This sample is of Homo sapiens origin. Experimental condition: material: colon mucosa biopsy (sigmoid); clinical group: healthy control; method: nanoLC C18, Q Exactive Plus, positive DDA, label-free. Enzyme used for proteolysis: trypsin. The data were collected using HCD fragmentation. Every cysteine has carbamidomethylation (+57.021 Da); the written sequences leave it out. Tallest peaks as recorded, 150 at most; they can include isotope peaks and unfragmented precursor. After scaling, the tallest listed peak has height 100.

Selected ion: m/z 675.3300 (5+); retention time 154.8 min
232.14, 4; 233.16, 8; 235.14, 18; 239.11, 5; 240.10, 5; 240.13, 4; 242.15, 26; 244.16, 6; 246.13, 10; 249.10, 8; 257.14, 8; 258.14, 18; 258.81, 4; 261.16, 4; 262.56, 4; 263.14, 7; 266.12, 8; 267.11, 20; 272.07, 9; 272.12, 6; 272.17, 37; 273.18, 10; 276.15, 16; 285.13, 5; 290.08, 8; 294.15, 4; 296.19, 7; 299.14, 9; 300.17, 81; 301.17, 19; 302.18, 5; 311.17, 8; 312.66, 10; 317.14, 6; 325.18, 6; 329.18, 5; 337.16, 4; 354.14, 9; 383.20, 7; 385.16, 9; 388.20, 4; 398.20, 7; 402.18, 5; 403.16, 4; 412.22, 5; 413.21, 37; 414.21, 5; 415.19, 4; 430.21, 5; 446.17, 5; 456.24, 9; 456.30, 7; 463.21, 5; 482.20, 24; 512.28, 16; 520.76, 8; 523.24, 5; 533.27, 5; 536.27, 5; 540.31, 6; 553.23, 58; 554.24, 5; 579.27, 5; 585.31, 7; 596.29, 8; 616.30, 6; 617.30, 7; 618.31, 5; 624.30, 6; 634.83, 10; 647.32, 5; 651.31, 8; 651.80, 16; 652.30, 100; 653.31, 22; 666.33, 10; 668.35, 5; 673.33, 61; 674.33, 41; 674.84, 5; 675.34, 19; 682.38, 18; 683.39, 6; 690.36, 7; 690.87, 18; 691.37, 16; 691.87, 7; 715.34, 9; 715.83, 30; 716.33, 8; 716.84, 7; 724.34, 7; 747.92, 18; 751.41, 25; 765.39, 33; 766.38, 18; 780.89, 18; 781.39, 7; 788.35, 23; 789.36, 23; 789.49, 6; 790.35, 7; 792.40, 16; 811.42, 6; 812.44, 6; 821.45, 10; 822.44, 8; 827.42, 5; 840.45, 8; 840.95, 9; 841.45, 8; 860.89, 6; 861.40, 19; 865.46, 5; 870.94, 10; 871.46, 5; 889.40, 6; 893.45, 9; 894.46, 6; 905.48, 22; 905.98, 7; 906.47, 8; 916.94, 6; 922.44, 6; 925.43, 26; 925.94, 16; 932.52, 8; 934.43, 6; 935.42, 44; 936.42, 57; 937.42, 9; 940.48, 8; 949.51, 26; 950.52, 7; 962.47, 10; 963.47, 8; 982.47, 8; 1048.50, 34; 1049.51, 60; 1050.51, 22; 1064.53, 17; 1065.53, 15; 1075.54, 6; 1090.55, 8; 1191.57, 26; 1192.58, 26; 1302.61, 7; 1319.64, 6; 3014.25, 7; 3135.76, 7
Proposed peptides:
#1 SEHQAVLQSLSQTIECLQQGGHEEGLVHEK picked at isotope +1 (confidence 0.80)
#2 SEHQAVLQSLSQ(+0.98)TIECLQQGGHEEGLVHEK (confidence 0.05)
Protein match: Kinesin light chain 4 (KLC4, Q9NSK0) | Taxon: Homo sapiens | Neutral mass: 3371.614 Da (M+1 peak)
Interpreted peaks for the leading candidate: y2-H2O at 258.14 | y2 at 276.15 | int SQT-H2O at 299.14 | int LQS-H2O at 311.17 | int SQT at 317.14 | int LQS at 329.18 | int HQA at 337.16 | b3 at 354.14 | b7^2 at 383.20 | int IEC-H2O at 385.16 | int IEC at 403.16 | y3 at 413.21 | b4 at 482.20 | y4 at 512.28 | b5 at 553.23 | b5 13C at 554.24 | y11^2 at 596.29 | y16^3 at 617.30 | y12-H2O^2 at 651.31 | y12-NH3^2 at 651.80 | b6 at 652.30 | b6 13C at 653.31 | y6 at 682.38 | y6 13C at 683.39 | y13-H2O^2 at 715.34 | y13-NH3^2 at 715.83 | y13-NH3^2 13C at 716.33 | y13-NH3^2 13C2 at 716.84 | y13^2 at 724.34 | b7 at 765.39 | y14^2 at 780.89 | y14^2 13C at 781.39 | y7 at 811.42 | y15^2 at 860.89 | b8 at 893.45 | b8 13C at 894.46 | y8-H2O at 922.44 | y16^2 at 925.43 | y16^2 13C at 925.94 | y8 at 940.48 | b9-H2O at 962.47 | b9-H2O 13C at 963.47 | b10-H2O at 1075.54 | y11 at 1191.57 | y11 13C at 1192.58 | y12-NH3 at 1302.61 | y12 at 1319.64